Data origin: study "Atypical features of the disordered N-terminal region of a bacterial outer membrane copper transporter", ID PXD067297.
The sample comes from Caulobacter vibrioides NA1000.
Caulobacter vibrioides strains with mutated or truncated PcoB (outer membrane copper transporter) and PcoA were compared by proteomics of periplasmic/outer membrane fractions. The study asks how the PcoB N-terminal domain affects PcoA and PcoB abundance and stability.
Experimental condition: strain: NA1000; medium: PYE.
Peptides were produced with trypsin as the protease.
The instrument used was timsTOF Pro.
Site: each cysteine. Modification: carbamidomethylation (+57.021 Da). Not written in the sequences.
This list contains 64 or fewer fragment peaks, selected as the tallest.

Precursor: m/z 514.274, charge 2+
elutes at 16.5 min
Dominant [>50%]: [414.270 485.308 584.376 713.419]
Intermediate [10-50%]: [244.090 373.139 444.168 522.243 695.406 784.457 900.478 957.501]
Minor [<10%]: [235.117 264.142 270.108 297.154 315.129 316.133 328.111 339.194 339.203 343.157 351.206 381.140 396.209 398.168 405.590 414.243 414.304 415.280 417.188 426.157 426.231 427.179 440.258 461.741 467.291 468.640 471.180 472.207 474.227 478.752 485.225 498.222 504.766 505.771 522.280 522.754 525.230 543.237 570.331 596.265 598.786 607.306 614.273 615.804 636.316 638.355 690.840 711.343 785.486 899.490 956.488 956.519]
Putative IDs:
#1 AGDAEVAPAVK 99%
Calculated mass: 1026.5346 Da | Cleavages seen: 8 of 10 | Taxon: Caulobacter vibrioides | Residues whose order the peaks leave open: A9-K11
What each peak is:
244.090  b3
315.129  b4
339.203  int VAPA
414.270  y4
426.157  b5-H2O
444.168  b5
478.752  y10^2+
485.308  y5
505.771  precursor-NH3^2+
525.230  b6-H2O
543.237  b6
584.376  y6
596.265  b7-H2O
614.273  b7
695.406  y7-H2O
711.343  b8
713.419  y7
784.457  y8
899.490  y9
956.519  y10